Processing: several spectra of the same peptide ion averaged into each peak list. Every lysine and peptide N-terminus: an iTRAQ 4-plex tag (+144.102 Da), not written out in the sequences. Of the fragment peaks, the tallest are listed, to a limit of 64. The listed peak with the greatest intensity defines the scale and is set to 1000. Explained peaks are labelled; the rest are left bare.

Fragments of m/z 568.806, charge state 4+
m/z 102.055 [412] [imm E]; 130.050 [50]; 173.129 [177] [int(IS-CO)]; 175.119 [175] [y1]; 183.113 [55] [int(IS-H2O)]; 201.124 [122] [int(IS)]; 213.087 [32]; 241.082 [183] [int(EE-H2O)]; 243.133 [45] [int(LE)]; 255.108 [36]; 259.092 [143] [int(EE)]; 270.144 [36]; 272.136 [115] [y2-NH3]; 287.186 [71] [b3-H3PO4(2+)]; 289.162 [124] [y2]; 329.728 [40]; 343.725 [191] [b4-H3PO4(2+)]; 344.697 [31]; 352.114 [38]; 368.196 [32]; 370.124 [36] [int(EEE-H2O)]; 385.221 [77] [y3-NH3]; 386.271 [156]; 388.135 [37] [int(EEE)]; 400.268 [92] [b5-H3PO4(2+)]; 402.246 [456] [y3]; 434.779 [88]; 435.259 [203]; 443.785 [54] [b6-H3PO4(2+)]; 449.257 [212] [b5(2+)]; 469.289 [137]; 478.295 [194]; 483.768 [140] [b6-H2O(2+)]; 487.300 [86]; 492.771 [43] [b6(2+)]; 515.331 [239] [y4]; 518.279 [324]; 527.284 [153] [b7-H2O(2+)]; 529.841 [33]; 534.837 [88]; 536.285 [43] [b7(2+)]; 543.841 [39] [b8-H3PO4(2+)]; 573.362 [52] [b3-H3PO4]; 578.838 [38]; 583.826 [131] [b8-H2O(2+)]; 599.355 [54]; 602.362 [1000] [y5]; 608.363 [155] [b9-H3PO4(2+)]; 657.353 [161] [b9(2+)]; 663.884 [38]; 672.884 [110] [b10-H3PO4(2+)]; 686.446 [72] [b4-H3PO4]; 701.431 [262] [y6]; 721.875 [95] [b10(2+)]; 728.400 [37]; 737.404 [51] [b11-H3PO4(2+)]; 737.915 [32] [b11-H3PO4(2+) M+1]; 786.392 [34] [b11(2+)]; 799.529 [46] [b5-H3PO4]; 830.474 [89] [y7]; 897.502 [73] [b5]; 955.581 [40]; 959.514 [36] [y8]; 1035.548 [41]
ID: KSS(+79.97)LISSLEEEVSILNR (uncertain); KS(+79.97)SLISSLEEEVSILNR (uncertain)
The peaks do not settle the modification site.
Protein: Nuclear mitotic apparatus protein 1 (Numa1, E9Q7G0) | Protein positions: 1219-1235

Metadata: Material from Mus musculus was analysed. Fragmentation by HCD.